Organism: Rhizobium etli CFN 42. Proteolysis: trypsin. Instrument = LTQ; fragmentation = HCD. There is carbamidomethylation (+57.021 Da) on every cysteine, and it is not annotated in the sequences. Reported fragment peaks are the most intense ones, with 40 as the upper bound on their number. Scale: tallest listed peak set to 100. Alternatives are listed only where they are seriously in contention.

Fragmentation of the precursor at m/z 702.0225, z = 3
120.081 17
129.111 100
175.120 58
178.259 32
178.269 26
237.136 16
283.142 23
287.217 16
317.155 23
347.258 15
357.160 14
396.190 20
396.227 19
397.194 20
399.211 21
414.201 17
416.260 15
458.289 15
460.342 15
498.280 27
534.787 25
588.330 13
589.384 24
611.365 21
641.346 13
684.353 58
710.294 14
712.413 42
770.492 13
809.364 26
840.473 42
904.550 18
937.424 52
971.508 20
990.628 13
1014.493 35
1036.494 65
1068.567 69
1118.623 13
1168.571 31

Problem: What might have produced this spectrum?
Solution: {"FFDHYVQVPMQTLVSHR": "high"}

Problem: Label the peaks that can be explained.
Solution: y9 (1068.57) | b8 (1036.49) | y1 (175.12) | b7 (937.42) | y7 (840.47) | y6 (712.41) | y4 (498.28) | b6 (809.36) | y9 2+ (534.79) | y5 (611.37) | y3 (399.21) | y8 (971.51) | immonium F (120.08) | PMQ internal (357.16) | b5 (710.29)

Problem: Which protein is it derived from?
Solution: Glutathione S-transferase protein (gstch9, Q2K7I4), residues 102 to 118.

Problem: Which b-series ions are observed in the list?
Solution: b5, b6, b7 and b8.

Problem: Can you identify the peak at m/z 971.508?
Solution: m/z 971.508 is y8: the last 8 residues (MQTLVSHR), charge 1+.

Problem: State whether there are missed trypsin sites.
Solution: None.